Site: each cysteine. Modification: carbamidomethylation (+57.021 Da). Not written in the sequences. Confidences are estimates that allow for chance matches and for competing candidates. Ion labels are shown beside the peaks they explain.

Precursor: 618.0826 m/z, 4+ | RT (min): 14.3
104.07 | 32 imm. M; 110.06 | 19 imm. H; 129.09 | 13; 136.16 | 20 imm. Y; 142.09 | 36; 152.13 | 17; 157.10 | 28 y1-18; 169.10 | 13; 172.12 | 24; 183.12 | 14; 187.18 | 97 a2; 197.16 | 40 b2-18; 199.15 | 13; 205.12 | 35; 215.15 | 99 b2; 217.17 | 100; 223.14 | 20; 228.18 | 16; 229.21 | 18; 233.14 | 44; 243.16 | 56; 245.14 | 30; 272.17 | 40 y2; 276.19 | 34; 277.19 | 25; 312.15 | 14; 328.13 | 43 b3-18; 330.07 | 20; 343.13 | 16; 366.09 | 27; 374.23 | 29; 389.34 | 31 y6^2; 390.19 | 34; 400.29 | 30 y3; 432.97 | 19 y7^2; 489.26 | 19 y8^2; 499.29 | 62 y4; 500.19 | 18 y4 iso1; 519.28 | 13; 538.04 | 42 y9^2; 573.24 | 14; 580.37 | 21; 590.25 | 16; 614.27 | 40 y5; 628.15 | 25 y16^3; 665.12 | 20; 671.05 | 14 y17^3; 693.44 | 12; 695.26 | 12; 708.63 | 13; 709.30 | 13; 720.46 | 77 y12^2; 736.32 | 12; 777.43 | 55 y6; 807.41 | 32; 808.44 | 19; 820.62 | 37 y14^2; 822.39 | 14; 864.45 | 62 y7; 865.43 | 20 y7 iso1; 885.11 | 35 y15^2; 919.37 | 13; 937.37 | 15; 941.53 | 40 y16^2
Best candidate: LTMLELESIHIDPLSYDVKPR
Probability: 99%
PTMs: none | Monoisotopic mass: 2468.2985 Da | Error: +1.1 ppm | Backbone bonds with an ion: 14 of 20 | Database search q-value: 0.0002 | Precursor neutral mass: 2468.301 Da | Order not fixed by the main ion series: L1-T2, M3-L4, S8-I9, H10-D12, P20-R21

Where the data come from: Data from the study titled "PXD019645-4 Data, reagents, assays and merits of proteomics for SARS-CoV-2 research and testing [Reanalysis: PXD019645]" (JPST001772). The peptides result from digestion with trypsin. MS instrument: Orbitrap Fusion Lumos. Fragment tolerance: 0.5 m/z.